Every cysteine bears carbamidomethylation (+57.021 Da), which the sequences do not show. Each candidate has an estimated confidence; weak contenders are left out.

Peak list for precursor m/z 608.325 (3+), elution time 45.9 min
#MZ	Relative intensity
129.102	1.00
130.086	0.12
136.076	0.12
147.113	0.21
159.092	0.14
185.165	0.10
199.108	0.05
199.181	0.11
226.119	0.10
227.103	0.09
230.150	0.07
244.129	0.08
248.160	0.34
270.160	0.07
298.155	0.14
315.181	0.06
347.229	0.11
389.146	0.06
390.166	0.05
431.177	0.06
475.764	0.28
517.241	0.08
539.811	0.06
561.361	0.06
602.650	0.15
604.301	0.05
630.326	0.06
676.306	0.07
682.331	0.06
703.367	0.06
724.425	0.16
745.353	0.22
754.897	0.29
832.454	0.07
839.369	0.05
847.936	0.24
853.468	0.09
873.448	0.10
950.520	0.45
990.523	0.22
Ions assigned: 129.10: y_1-H2O; 130.09: y_1-NH3; 136.08: Y immonium; 147.11: y_1; 159.09: W immonium; 199.11: internal-PE-CO; 227.10: internal-PE; 230.15: y_2-H2O; 244.13: internal-DK; 248.16: y_2; 298.16: b_2-NH3; 315.18: b_2; 347.23: y_3; 389.15: internal-WSD; 390.17: internal-PEY; 431.18: internal-SDLD; 475.76: y_8^2; 517.24: b_4; 539.81: y_9^2; 561.36: y_5; 602.65: prec-NH3^3; 604.30: internal-PEYTI; 630.33: b_5; 682.33: b_11^2; 703.37: internal-PEYTIV; 724.43: y_6; 745.35: b_6; 754.90: y_13^2; 847.94: y_14^2; 853.47: y_7; 873.45: b_7; 950.52: y_8
Call: KWSDLDKPEYTIVTK, very high
Formula: C84H131N19O26
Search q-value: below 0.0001
Observed mass: 1821.953 Da

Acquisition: Species in the dataset: Sulfurospirillum multivorans and Sulfurospirillum cavolei NBRC 109482. Sample conditions: material: cells; extract: crude extract, short SDS gel cleanup. The peptides result from digestion with trypsin. Recorded with HCD fragmentation (instrument: Orbitrap Fusion).